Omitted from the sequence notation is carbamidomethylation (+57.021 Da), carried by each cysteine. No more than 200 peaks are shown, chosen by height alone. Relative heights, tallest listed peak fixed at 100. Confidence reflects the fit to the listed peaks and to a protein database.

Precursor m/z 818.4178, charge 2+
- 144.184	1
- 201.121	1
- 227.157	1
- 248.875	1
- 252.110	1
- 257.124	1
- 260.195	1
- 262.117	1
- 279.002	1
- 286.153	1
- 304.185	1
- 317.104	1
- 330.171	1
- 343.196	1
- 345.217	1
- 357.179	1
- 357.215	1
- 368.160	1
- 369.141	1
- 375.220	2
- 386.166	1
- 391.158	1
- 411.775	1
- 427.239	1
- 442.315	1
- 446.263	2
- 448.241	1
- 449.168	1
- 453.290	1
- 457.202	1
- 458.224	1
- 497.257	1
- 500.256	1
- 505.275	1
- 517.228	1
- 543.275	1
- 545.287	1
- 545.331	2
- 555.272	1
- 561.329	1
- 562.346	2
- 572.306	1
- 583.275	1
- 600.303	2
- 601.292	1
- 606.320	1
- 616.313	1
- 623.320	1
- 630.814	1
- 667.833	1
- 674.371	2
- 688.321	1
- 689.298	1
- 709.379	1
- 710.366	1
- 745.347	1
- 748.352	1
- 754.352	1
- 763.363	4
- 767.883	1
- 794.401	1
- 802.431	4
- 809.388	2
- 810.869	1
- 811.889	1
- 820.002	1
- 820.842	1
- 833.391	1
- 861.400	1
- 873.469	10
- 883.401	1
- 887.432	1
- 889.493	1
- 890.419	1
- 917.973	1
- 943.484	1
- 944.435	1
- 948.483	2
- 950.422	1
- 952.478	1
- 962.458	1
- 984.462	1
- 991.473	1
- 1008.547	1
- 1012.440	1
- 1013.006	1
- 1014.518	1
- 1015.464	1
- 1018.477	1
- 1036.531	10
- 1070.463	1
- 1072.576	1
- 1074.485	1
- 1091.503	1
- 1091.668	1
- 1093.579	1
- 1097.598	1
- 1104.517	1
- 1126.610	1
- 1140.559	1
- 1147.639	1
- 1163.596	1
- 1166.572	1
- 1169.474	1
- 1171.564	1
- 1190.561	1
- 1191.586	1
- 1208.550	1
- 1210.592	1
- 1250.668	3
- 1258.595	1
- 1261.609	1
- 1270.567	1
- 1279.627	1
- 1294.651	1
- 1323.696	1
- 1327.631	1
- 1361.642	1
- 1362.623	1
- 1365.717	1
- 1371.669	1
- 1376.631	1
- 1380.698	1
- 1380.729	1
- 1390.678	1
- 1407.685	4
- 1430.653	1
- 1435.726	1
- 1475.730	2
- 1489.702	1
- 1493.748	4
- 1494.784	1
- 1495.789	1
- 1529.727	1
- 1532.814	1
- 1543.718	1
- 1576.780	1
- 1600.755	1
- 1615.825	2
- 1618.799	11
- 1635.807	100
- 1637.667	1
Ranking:
  AANEK(+86.04)YAQEVADLK | 90%
PTMs: hydroxyisobutyrylation on K5
Calculated mass: 1634.8152 Da
Precursor error: +3.6 ppm
Share of listed intensity explained: 25%
Backbone bonds with an ion: 12 of 13
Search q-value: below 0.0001
Measured neutral mass: 1634.821 Da
Order taken from the database: none
Peak labels:
257.124: b3
260.195: y2
357.179: int. QEV
357.215: y3-H2O
368.160: b4-H2O
369.141: b4-NH3
375.220: y3
386.166: b4
446.263: y4
458.224: int. NEK(+86.04)
545.331: y5
572.306: a5
583.275: b5-NH3
600.303: b5
674.371: y6
745.347: b6-H2O
763.363: b6
802.431: y7
873.469: y8
944.435: b8-H2O
962.458: b8
1036.531: y9
1074.485: b9-NH3
1091.503: b9
1190.561: b10
1250.668: y10
1261.609: b11
1376.631: b12
1475.730: y12-H2O
1489.702: b13
1493.748: y12

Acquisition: The material is from Mus musculus. Conditions of this sample: material: kidney. The digest was prepared with trypsin. Instrument = timsTOF Pro. Fragment peaks have been charge-reduced to 1+ wherever their charge could be determined.